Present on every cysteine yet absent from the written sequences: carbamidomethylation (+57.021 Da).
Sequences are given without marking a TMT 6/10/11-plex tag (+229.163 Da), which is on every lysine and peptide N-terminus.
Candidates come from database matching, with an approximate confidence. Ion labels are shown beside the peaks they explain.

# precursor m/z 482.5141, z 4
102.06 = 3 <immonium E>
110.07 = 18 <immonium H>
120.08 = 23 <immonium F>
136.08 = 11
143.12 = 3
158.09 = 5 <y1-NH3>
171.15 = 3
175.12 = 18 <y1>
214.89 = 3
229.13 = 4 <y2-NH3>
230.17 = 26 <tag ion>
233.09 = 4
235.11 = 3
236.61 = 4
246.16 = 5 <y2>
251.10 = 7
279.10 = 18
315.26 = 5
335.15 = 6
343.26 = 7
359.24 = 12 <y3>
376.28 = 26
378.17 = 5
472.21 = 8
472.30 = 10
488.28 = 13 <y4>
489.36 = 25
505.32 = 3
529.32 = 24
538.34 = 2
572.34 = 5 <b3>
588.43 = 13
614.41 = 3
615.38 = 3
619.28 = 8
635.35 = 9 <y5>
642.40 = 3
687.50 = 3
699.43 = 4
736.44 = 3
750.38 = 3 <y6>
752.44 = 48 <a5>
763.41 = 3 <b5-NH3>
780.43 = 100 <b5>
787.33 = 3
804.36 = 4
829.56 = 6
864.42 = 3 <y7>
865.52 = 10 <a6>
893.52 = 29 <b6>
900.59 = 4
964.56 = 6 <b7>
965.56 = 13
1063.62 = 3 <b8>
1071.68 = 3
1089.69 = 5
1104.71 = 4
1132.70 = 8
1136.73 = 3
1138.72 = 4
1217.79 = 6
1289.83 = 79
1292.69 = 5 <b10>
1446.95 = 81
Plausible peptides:
- RGEAHLAVNDFELAR, 99%
Formula: C81[13C]4H136N25[15N]O25; Explained intensity: 44%; Cleavages seen: 11 of 14; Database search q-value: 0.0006; Taxon: Homo sapiens; Observed mass: 1926.027 Da; Order taken from the database: R1-E3, A4-H5

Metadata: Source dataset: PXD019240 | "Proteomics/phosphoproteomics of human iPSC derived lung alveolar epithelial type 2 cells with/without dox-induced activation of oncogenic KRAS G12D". The specimen is from Homo sapiens. Human iPSC-derived alveolar epithelial type 2 cells (iAEC2s) engineered with a doxycycline-inducible oncogenic KRAS G12D cassette were used to model the earliest events of lung adenocarcinoma initiation. Dox-exposed and vehicle-exposed cells were compared by TMT-labelled deep proteomics and phosphoproteomics; all eight samples were pooled in one TMT set, so every run holds both conditions. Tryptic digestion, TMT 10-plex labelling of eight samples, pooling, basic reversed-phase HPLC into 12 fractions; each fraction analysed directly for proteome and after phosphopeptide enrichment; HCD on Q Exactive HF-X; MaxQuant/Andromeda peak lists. Recorded for this sample: strain: iPSC line with NKX2-1 GFP and SFTPC tdTomato reporters; material: iPSC-derived alveolar epithelial type 2 cells; genotype: doxycycline-inducible KRAS G12D in AAVS1; extract: whole proteome; tmt mix: doxycycline vs vehicle. The peptides result from digestion with trypsin. The mass spectrometer used for acquisition was Q Exactive HF-X. Peaks come from MaxQuant's processed lists, in which most multiply charged fragments are given as 1+.